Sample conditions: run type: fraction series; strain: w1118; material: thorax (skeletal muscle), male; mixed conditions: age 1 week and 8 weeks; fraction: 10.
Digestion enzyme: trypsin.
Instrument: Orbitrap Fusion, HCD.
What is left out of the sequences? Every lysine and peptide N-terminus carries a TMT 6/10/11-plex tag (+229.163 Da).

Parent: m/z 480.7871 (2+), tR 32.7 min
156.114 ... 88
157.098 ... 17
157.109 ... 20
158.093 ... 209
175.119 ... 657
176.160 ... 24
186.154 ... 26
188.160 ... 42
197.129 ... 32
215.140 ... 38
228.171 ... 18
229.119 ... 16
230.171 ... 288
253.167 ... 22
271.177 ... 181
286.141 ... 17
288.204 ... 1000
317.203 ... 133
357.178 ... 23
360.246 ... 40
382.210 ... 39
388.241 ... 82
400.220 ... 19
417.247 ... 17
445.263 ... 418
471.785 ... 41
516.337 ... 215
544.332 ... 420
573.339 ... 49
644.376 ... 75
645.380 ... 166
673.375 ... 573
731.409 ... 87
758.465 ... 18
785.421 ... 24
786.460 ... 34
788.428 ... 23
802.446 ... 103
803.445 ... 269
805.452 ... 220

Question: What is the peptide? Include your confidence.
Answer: SAGVELR
Match probability: 0.99

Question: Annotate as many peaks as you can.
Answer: 157.098 internal GV; 157.109 y1-H2O; 158.093 y1-NH3; 175.119 y1; 229.119 internal VE; 230.171 whole tag; 271.177 y2-NH3; 286.141 internal GVE; 288.204 y2; 317.203 b1; 357.178 internal AGVE; 360.246 a2; 388.241 b2; 400.220 y3-NH3; 417.247 y3; 445.263 b3; 471.785 parent-H2O++; 516.337 a4; 544.332 b4; 573.339 y5; 644.376 y6; 645.380 a5; 673.375 b5; 758.465 a6; 786.460 b6

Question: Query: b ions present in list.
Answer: b1, b2, b3, b4, b5 and b6.

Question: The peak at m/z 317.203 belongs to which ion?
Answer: What appears at m/z 317.203 is b1, namely the first residue (S), charge 1+.

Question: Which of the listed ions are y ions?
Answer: y1, y2, y3, y5 and y6.